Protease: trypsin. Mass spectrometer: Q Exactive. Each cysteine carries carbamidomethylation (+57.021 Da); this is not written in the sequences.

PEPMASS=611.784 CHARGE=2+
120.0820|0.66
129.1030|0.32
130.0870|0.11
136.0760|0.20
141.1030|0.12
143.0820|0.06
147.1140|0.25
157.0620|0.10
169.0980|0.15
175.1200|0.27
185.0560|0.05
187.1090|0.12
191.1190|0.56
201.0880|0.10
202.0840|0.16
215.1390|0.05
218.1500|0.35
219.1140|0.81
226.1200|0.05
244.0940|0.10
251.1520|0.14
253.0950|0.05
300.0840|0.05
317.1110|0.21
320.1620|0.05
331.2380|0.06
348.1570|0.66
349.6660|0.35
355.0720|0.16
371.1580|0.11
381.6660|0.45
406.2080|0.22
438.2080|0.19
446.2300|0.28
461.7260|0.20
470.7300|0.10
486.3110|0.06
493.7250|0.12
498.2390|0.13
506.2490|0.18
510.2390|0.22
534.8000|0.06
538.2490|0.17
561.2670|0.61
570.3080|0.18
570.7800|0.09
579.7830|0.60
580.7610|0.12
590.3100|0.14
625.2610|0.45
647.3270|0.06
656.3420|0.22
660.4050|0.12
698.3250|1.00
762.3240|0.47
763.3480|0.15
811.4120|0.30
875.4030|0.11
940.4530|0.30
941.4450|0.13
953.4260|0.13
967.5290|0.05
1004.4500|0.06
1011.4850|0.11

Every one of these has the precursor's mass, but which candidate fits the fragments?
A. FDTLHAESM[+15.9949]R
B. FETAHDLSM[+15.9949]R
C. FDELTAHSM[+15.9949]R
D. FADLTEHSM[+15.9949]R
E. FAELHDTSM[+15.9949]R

The answer is E. Matched b and y ions per candidate: 2 for A, 2 for B, 2 for C, 4 for D and 11 for E.

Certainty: 0.99
What each peak is:
| m/z | ion |
|---|---|
| 120.0820 | Imm-F |
| 175.1200 | y1 |
| 191.1190 | a2 |
| 219.1140 | b2 |
| 320.1620 | a3 |
| 348.1570 | b3 |
| 349.6660 | y6-CH4SO++ |
| 381.6660 | y6++ |
| 406.2080 | y7-CH4SO++ |
| 438.2080 | y7++ |
| 493.7250 | y8-H2O++ |
| 506.2490 | y9-CH4SO++ |
| 510.2390 | y4 |
| 538.2490 | y9++ |
| 561.2670 | y5-CH4SO |
| 579.7830 | precursor-CH4SO++ |
| 625.2610 | y5 |
| 698.3250 | y6-CH4SO |
| 762.3240 | y6 |
| 811.4120 | y7-CH4SO |
| 875.4030 | y7 |
| 940.4530 | y8-CH4SO |
| 1004.4500 | y8 |
| 1011.4850 | y9-CH4SO |